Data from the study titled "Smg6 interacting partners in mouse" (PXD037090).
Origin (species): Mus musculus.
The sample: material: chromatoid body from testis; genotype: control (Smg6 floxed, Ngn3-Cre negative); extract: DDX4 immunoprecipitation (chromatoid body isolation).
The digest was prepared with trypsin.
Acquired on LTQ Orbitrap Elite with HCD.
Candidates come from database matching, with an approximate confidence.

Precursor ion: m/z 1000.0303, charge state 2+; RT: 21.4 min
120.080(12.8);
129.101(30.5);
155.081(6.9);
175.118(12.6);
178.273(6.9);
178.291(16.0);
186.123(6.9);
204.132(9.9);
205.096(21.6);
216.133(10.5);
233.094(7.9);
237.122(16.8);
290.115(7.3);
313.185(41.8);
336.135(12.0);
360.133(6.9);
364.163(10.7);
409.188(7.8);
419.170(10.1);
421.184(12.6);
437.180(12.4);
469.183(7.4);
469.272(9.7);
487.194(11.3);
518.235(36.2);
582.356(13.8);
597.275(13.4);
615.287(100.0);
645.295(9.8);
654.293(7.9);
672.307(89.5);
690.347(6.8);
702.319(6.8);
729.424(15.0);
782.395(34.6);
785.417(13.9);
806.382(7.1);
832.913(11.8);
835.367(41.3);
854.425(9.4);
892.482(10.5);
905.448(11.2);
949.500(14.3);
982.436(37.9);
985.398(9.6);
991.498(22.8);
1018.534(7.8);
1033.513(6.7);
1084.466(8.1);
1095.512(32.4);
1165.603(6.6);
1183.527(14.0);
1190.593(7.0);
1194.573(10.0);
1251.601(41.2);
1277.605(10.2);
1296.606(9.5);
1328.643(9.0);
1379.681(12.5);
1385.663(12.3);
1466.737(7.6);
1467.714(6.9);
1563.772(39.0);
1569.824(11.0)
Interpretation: MGIQPPKGVLLYGPPGC(cam)SK
Certainty: uncertain
Precursor neutral mass: 1998.046 Da
What each peak is: 129.101 (y1-H2O); 216.133 (y2-H2O); 645.295 (y6); 702.319 (y7); 785.417 (y15++); 991.498 (precursor-NH3++); 1569.824 (y15)